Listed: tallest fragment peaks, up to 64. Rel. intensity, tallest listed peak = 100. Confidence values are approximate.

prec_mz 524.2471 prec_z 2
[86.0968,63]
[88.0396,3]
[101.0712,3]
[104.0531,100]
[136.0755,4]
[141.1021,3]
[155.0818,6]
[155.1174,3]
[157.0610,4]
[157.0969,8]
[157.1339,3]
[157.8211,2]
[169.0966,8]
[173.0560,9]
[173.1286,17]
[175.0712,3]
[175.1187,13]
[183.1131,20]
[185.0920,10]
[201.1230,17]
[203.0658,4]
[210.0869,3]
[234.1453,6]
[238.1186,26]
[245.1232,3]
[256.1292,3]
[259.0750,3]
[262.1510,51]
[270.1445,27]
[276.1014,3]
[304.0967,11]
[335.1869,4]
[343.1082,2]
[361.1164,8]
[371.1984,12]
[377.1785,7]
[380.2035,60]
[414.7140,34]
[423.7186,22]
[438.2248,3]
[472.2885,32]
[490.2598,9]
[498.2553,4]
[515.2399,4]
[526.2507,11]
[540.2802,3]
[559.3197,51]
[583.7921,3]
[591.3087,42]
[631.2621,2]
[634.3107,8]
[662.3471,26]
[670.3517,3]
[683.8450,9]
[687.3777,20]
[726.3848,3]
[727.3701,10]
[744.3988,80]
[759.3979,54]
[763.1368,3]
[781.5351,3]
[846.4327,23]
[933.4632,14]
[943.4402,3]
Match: DGMGQSPLSR
Confidence in the match: secure, 99%
Mods: none | Elemental formula: C41H70N14O16S | Precursor mass error: -1.8 ppm | Matched intensity: 55% | Bonds covered: 7 of 9 | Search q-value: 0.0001 | Protein: Urease subunit alpha (ureC, P73061) | Position in protein: 54-63 | Taxon: Synechocystis sp.
Ions assigned:
175.1187  y1 +R
262.1510  y2 +S
472.2885  y4 +PL
559.3197  y5 +S
687.3777  y6 +Q
744.3988  y7 +G
438.2248  y8²⁺ +M
173.0560  b2 +DG
304.0967  b3 +M
361.1164  b4 +G
245.1232  y2-NH3
670.3517  y6-NH3
335.1869  y6-H2O²⁺
726.3848  y7-H2O
727.3701  y7-NH3
343.1082  b4-H2O
88.0396  a1
276.1014  a3
515.2399  precursor-H2O²⁺
157.0969  int. SP-CO
173.1286  int. LS-CO
183.1131  int. LS-H2O
185.0920  int. SP
201.1230  int. LS
86.0968  immonium L/I
101.0712  immonium Q
104.0531  immonium M

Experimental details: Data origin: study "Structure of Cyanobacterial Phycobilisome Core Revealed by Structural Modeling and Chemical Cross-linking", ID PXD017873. This one is from Synechocystis sp. PCC 6803 substr. GT-S. Conditions of this sample: treatment: BS3 chemical cross-linking. The proteins had been digested by trypsin. Source instrument: Q Exactive HF.